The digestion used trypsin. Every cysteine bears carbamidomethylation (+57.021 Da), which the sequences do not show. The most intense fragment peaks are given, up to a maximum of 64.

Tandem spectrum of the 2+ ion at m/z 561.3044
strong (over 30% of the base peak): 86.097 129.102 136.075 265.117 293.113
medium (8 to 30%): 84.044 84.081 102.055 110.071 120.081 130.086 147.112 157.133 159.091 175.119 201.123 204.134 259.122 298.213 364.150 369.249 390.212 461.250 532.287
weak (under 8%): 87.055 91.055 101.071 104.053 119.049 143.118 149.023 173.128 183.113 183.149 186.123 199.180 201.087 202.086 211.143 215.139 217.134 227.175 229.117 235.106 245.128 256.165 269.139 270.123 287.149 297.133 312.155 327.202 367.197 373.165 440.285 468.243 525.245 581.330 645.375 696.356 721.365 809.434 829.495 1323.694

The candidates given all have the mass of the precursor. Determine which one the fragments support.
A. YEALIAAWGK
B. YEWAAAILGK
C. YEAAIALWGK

It is A, YEALIAAWGK.

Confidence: very strong, 99%
Labelled peaks:
| m/z | ion |
|---|---|
| 147.11 | y1 +K |
| 204.13 | y2 +G |
| 390.21 | y3 +W |
| 461.25 | y4 +A |
| 532.29 | y5 +A |
| 645.38 | y6 +I |
| 829.50 | y8 +AL |
| 293.11 | b2 +YE |
| 364.15 | b3 +A |
| 129.10 | y1-H2O |
| 130.09 | y1-NH3 |
| 186.12 | y2-H2O |
| 265.12 | a2 |
| 199.18 | internal LI-CO |
| 201.09 | internal EA |
| 227.18 | internal LI |
| 256.17 | internal IAA |
| 298.21 | internal ALI |
| 369.25 | internal ALIA |
| 84.04 | immonium E-H2O |
| 84.08 | immonium K-NH3 |
| 86.10 | immonium L/I |
| 102.06 | immonium E |
| 136.08 | immonium Y |
| 159.09 | immonium W |